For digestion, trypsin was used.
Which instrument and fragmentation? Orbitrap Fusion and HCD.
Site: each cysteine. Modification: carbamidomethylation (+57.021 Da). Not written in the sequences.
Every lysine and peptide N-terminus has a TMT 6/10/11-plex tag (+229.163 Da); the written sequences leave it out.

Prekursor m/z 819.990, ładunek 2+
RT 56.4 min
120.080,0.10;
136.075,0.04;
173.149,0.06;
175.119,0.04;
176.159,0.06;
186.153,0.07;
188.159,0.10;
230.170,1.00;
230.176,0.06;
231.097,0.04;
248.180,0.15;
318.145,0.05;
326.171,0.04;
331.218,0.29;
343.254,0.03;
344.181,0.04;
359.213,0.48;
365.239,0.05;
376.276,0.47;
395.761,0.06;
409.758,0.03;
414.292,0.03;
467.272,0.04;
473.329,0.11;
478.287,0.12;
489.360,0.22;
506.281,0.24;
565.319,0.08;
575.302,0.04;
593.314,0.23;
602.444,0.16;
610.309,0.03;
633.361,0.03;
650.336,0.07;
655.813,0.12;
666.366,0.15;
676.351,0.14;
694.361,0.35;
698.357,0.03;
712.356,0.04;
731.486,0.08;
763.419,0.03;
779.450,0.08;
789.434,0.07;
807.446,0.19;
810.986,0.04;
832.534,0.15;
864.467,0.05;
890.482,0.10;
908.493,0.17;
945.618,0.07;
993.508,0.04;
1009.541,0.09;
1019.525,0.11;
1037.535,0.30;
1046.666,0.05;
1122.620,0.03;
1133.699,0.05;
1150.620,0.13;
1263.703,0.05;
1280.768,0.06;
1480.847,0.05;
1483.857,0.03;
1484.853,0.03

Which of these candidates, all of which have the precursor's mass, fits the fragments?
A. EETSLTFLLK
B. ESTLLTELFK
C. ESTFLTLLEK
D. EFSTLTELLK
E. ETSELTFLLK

D, peptide EFSTLTELLK.

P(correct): 0.99
Peaks accounted for: 120.080 [immonium F], 230.170 [intact tag], 231.097 [int. TE], 326.171 [int. LTE-H2O], 331.218 [a(1)], 344.181 [int. LTE], 359.213 [b(1)], 376.276 [y(1)], 478.287 [a(2)], 489.360 [y(2)], 506.281 [b(2)], 565.319 [a(3)], 575.302 [b(3)-H2O], 593.314 [b(3)], 602.444 [y(3)], 666.366 [a(4)], 676.351 [b(4)-H2O], 694.361 [b(4)], 731.486 [y(4)], 779.450 [a(5)], 789.434 [b(5)-H2O], 807.446 [b(5)], 810.986 [prec-H2O^2], 832.534 [y(5)], 890.482 [b(6)-H2O], 908.493 [b(6)], 945.618 [y(6)], 1009.541 [a(7)], 1019.525 [b(7)-H2O], 1037.535 [b(7)], 1046.666 [y(7)], 1122.620 [a(8)], 1133.699 [y(8)], 1150.620 [b(8)], 1263.703 [b(9)], 1280.768 [y(9)]